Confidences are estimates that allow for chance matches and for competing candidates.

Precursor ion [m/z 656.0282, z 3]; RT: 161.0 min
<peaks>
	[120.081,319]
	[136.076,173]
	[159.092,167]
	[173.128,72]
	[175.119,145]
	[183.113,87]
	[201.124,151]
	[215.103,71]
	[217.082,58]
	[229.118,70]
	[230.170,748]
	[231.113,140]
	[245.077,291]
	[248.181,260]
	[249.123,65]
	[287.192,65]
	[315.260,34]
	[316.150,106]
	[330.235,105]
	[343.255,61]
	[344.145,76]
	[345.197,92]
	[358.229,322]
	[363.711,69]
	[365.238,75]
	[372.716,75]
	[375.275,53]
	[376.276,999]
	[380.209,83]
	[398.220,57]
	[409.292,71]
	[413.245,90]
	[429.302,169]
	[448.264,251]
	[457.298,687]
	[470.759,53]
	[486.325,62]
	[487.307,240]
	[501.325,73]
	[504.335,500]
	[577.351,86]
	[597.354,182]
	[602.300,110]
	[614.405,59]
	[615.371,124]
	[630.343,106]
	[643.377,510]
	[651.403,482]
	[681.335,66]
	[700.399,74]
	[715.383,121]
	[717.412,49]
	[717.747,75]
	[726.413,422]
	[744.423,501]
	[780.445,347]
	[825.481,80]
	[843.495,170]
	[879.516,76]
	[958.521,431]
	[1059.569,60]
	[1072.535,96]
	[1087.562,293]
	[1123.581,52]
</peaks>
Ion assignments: 376.28 (y(1)+) | 504.34 (y(2)+) | 651.40 (y(3)+) | 780.45 (y(4)+) | 879.52 (y(5)+) | 1123.58 (y(7)+) | 287.19 (b(1)+) | 358.23 (b(2)+) | 457.30 (b(3)+) | 643.38 (b(4)+) | 744.42 (b(5)+) | 843.50 (b(6)+) | 958.52 (b(7)+) | 1087.56 (b(8)+) | 486.33 (y(2)-H2O+) | 487.31 (y(2)-NH3+) | 726.41 (b(5)-H2O+) | 825.48 (b(6)-H2O+) | 330.24 (a(2)+) | 429.30 (a(3)+) | 1059.57 (a(8)+) | 173.13 (internal-TV-CO) | 183.11 (internal-TV-H2O) | 201.12 (internal-TV) | 215.10 (internal-VD) | 217.08 (internal-DE-CO) | 229.12 (internal-EV) | 245.08 (internal-DE) | 316.15 (internal-TVD) | 344.15 (internal-VDE) | 120.08 (immonium F) | 159.09 (immonium W) | 230.17 (intact tag)
Best match: (tmt)-GAVWTVDEVEFQK(tmt)
Estimated confidence: near certain
PTMs: a TMT 6/10/11-plex tag on the N-terminus and a TMT 6/10/11-plex tag on K13 | Elemental formula: C85[13C]8H142N18[15N]2O26 | Theoretical neutral mass: 1965.0613 Da | Precursor mass error: +0.7 ppm | Explained intensity: 74% | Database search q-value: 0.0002 | Source protein: Forkhead box protein P1 (FOXP1, Q9H334) | Residues: 531-543 | Species: Homo sapiens | Order not fixed by the main ion series: none

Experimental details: The biological source of the sample is Homo sapiens. Conditions of this sample: material: lung tissue; clinical group: never-smoker lung adenocarcinoma without EGFR or ALK alteration; extract: tryptic peptides, high-pH reversed-phase fraction, global proteome; fraction: 16. Protease used: trypsin. The instrument in this experiment was Q Exactive; ions were fragmented by HCD.